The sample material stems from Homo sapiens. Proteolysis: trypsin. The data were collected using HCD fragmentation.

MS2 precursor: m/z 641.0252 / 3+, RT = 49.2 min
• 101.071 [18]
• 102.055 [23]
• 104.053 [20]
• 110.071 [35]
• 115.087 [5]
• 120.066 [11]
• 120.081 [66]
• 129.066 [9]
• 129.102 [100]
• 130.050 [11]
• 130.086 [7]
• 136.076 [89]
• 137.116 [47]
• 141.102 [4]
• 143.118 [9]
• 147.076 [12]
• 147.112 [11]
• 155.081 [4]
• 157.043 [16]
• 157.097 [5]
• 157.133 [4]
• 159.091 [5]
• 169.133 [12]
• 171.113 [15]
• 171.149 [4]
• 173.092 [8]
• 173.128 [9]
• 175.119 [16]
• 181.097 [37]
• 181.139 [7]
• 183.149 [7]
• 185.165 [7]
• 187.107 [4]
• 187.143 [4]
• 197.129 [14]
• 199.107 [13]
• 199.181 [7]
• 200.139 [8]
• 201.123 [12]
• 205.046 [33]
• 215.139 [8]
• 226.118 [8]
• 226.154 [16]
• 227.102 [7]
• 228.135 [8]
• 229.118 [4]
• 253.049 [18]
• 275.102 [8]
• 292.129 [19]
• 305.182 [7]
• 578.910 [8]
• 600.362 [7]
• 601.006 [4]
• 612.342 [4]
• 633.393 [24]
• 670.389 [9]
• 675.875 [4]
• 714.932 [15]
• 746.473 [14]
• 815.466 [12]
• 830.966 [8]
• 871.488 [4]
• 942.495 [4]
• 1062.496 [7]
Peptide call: YQSNPKVMNLISKLSAK, probability 90%
Mods: none
Formula: C85H145N23O25S
Monoisotopic mass: 1920.0503 Da
Bonds covered: 7 of 16
What each peak is: 129.102 y1-H2O, 136.076 imm Y, 633.393 y6, 104.053 imm M, 292.129 b2, 101.071 imm Q, 714.932 y13++, 746.473 y7, 201.123 y2-NH3, 815.466 y15++, 147.112 y1, 200.139 y2-H2O, 275.102 b2-NH3, 130.086 y1-NH3, 1062.496 b9, 305.182 y3